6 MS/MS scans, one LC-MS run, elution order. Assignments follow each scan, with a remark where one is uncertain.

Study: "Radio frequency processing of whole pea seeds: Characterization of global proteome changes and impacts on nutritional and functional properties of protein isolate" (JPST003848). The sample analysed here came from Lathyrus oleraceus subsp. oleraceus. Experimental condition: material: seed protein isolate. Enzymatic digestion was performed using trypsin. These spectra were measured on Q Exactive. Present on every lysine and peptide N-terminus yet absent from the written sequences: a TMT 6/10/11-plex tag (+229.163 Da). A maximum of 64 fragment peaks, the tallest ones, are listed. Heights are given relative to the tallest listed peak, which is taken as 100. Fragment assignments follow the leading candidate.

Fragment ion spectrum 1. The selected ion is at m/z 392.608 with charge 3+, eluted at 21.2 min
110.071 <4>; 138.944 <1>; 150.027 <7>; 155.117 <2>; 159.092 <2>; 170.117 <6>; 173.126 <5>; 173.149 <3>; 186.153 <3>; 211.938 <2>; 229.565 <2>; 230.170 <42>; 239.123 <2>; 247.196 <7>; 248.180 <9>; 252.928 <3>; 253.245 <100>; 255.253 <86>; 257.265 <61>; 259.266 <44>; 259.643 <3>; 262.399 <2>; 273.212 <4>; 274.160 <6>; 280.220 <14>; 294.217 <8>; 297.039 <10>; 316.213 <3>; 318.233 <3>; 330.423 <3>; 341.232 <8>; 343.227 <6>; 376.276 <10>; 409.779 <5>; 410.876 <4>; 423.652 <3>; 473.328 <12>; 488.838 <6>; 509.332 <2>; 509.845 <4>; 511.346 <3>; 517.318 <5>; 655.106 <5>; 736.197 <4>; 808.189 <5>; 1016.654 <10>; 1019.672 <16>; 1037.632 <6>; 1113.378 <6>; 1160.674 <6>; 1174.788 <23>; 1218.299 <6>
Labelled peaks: none made
Best match: no reliable match
Neutral mass: 1174.802 Da

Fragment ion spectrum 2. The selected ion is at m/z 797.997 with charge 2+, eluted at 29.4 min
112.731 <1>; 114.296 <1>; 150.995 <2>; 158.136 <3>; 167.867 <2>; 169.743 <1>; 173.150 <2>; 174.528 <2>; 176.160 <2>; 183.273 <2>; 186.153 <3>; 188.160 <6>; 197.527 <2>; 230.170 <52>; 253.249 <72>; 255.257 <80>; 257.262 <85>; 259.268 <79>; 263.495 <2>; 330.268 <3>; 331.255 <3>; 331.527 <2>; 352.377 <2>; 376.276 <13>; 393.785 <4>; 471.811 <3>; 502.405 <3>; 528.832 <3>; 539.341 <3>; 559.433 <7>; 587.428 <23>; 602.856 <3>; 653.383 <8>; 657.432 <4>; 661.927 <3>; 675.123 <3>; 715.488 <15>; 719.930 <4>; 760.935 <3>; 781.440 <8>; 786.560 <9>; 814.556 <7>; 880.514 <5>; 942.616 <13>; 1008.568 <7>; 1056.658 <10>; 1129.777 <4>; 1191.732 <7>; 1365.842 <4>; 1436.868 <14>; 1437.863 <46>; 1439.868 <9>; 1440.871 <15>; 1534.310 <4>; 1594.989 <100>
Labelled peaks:
| m/z | ion |
|---|---|
| 376.276 | y1 |
| 539.341 | y2 |
| 653.383 | y3 |
| 781.440 | y5 |
| 1008.568 | y7 |
| 587.428 | b1 |
| 814.556 | b3 |
| 942.616 | b5 |
| 471.811 | b5(2+) |
| 1056.658 | b6 |
| 528.832 | b6(2+) |
| 559.433 | a1 |
| 786.560 | a3 |
| 1594.989 | parent |
| 230.170 | intact tag |
Best match: KLNAGNYK [45%]
Neutral mass: 1593.979 Da

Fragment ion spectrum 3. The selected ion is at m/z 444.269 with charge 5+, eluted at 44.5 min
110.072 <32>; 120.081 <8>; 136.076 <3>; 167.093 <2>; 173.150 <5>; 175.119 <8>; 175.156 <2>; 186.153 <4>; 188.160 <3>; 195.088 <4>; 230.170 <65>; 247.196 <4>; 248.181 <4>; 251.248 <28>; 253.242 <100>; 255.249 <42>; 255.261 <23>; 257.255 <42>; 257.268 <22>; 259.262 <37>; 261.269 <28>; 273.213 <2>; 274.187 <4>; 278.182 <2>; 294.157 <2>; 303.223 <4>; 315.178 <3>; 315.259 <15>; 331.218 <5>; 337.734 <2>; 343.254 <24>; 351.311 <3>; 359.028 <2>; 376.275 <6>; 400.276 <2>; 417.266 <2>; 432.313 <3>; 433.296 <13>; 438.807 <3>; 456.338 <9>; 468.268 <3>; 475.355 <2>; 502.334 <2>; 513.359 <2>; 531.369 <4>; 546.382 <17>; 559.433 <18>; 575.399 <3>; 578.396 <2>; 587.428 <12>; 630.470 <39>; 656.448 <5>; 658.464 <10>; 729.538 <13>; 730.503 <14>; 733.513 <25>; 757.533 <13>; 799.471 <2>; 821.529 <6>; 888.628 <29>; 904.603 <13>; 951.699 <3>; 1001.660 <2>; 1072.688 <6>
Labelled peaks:
| m/z | ion |
|---|---|
| 175.119 | y1 |
| 274.187 | y2 |
| 468.268 | y4 |
| 587.428 | b1 |
| 658.464 | b2 |
| 757.533 | b3 |
| 904.603 | b4 |
| 1001.660 | b5 |
| 1072.688 | b6 |
| 559.433 | a1 |
| 630.470 | a2 |
| 729.538 | a3 |
| 294.157 | internal-GHV |
| 110.072 | imm(H) |
| 120.081 | imm(F) |
| 230.170 | intact tag |
Best match: KAVFPAHLQGELGHVR [70%]
Neutral mass: 2216.309 Da

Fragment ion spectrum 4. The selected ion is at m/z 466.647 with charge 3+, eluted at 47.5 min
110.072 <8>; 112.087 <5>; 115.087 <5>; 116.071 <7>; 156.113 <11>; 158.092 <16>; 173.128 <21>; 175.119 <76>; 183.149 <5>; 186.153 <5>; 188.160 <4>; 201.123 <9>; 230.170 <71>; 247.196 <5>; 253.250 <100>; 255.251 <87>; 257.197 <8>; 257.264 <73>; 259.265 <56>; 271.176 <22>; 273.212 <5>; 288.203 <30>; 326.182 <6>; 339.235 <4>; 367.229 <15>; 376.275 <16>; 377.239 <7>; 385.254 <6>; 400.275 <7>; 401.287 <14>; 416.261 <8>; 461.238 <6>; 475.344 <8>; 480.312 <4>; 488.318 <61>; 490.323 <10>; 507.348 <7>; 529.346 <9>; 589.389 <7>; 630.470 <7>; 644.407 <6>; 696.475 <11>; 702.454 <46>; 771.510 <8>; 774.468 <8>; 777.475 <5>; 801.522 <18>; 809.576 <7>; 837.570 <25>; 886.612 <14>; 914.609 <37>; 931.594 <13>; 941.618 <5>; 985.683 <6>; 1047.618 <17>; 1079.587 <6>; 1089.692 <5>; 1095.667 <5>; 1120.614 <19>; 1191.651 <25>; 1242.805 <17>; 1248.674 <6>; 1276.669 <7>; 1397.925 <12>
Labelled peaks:
| m/z | ion |
|---|---|
| 175.119 | y1 |
| 288.203 | y2 |
| 385.254 | y3 |
| 696.475 | y6 |
| 702.454 | b2 |
| 801.522 | b3 |
| 914.609 | b4 |
| 158.092 | y1-17 |
| 271.176 | y2-17 |
| 886.612 | a4 |
| 1397.925 | parent |
| 112.087 | imm(R-17) |
| 230.170 | intact tag |
Best match: KDVLVPLR [90%]
Mods: only the fixed ones
Matched intensity: 31%
Neutral mass: 1396.919 Da
Order taken from the database: K1-D2

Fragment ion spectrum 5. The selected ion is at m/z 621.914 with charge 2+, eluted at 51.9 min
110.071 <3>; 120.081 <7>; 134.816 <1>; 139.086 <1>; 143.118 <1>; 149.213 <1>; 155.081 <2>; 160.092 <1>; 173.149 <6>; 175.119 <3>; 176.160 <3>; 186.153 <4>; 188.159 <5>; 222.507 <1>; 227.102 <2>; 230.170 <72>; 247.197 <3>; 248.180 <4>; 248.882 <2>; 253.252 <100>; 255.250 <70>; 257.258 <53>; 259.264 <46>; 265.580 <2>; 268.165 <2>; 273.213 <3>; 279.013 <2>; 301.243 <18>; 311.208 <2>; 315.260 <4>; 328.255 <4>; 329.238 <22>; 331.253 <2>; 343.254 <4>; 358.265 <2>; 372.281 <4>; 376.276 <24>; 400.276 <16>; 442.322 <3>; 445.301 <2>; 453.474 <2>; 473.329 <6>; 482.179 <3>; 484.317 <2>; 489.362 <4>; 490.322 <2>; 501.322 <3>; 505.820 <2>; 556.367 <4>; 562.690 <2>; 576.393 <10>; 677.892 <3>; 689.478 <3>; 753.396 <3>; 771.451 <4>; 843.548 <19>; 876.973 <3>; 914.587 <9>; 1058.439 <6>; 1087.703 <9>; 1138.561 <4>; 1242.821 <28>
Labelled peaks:
| m/z | ion |
|---|---|
| 376.276 | y1 |
| 489.362 | y2 |
| 576.393 | y3 |
| 689.478 | y4 |
| 843.548 | y6 |
| 914.587 | y7 |
| 329.238 | b1 |
| 400.276 | b2 |
| 358.265 | y1-18 |
| 301.243 | a1 |
| 372.281 | a2 |
| 1242.821 | parent |
| 268.165 | internal-PGI |
| 230.170 | intact tag |
Best match: VAPGISLK [85%]
Mods: only the fixed ones
Matched intensity: 37%
Neutral mass: 1241.813 Da
Order taken from the database: P3-G4

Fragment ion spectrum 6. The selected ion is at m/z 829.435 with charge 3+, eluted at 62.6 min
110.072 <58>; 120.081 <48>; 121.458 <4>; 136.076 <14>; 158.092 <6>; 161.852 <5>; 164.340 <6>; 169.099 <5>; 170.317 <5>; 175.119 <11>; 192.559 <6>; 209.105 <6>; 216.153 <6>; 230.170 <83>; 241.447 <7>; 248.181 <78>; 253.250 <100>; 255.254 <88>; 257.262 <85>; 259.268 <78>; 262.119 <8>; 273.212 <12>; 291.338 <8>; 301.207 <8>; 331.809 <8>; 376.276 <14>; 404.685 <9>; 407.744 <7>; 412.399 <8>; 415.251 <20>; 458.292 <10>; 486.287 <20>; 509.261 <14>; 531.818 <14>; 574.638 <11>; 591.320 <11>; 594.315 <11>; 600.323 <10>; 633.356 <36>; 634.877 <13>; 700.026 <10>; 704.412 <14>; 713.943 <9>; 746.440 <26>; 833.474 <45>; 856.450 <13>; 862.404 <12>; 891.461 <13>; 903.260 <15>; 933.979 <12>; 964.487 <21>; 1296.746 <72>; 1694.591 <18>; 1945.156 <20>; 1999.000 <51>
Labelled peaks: none made
Best match: no peptide assigned
Neutral mass: 2485.283 Da